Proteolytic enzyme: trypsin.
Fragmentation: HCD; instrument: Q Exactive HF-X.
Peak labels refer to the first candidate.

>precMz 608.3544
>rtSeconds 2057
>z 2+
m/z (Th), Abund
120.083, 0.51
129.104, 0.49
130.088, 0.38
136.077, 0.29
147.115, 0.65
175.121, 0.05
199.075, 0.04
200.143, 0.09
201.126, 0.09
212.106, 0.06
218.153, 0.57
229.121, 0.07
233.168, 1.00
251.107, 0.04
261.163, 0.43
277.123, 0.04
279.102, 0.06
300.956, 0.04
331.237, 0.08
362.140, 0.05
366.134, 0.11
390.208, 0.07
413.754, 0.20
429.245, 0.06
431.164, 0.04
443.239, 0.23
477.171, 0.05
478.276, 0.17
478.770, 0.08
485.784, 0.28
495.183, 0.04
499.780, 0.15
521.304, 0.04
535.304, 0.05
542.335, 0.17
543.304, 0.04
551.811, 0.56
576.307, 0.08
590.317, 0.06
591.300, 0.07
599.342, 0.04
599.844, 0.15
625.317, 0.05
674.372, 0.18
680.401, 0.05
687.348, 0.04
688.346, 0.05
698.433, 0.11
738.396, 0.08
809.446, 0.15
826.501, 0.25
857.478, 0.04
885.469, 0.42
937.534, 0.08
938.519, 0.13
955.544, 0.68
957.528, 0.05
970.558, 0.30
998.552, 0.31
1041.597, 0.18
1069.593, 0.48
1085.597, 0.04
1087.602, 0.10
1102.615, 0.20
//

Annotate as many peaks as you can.
  147.12 y1
  218.15 y2
  331.24 y3
  542.34 y5
  698.43 y6
  826.50 y7
  413.75 y7²⁺
  955.54 y8
  478.28 y8²⁺
  1102.62 y9
  551.81 y9²⁺
  261.16 b2
  390.21 b3
  674.37 b5
  885.47 b7
  443.24 b7²⁺
  998.55 b8
  499.78 b8²⁺
  1069.59 b9
  535.30 b9²⁺
  129.10 y1-H2O
  130.09 y1-NH3
  200.14 y2-H2O
  201.13 y2-NH3
  937.53 y8-H2O
  938.52 y8-NH3
  1085.60 y9-NH3
  233.17 a2
  857.48 a7
  970.56 a8
  1041.60 a9
  599.84 prec-NH3²⁺
  212.11 internal PN
  277.12 internal FE
  120.08 F immonium

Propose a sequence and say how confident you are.
LFEQRPNIAK
Reliability: 99%

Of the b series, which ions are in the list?
b2, b3, b5, b7, b8 and b9.